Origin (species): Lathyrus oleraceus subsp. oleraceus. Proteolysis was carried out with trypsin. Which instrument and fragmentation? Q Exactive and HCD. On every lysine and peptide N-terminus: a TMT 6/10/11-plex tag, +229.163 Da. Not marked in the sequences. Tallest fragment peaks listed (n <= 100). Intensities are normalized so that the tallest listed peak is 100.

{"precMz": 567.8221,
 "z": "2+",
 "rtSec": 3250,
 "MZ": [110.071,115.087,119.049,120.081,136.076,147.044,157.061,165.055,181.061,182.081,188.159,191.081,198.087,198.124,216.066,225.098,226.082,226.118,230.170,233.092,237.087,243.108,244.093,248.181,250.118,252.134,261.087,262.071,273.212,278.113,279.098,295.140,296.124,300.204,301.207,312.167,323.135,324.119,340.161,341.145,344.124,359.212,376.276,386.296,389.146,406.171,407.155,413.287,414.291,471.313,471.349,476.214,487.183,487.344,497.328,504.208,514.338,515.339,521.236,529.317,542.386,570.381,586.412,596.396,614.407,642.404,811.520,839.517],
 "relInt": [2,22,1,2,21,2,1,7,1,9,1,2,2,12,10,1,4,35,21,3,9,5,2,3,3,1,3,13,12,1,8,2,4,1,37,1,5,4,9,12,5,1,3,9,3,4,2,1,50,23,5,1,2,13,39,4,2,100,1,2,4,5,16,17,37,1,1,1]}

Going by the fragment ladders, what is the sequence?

The neutral mass is 1133.630 Da for the 2+ precursor at m/z 567.8221.

Reading the y ions from the C-terminus, with water plus a proton (19.018) as the start:
y1 182.081: +163.063 = Y
y2 296.124: +114.043 = N
y4 521.236: +225.112 = a gap consistent with P + Q
MH+ - last y ion: 613.40 = an unresolved gap

b series read N-terminus first; origin at a proton (1.007):
b1 301.207: +300.200 = A with the terminal +229.16
b2 414.291: +113.084 = L/I
b3 515.339: +101.048 = T
b4 614.407: +99.068 = V
b6 839.517: +225.110 = a gap consistent with P + Q
Taking water and the last b ion from MH+ leaves 277.11 = a gap consistent with N + Y

Together the steps give ALTV<225.110>NY, with each open stretch written as its mass. I and L are not distinguished.

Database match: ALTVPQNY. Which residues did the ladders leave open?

225.110 Da is PQ, whose residues add up to 225.111.
Calculated mass 1133.628 Da; observed 1133.630 Da.

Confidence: 99%
Matched peaks: 136.076 imm(Y), 182.081 y1+, 198.124 int. PQ-CO, 226.118 int. PQ, 230.170 tag ion, 243.108 int. QN, 273.212 a1+, 278.113 y2-H2O+, 279.098 y2-NH3+, 296.124 y2+, 301.207 b1+, 340.161 int. PQN, 386.296 a2+, 406.171 y3-H2O+, 407.155 y3-NH3+, 414.291 b2+, 487.344 a3+, 497.328 b3-H2O+, 504.208 y4-NH3+, 515.339 b3+, 521.236 y4+, 586.412 a4+, 596.396 b4-H2O+, 614.407 b4+, 811.520 a6+, 839.517 b6+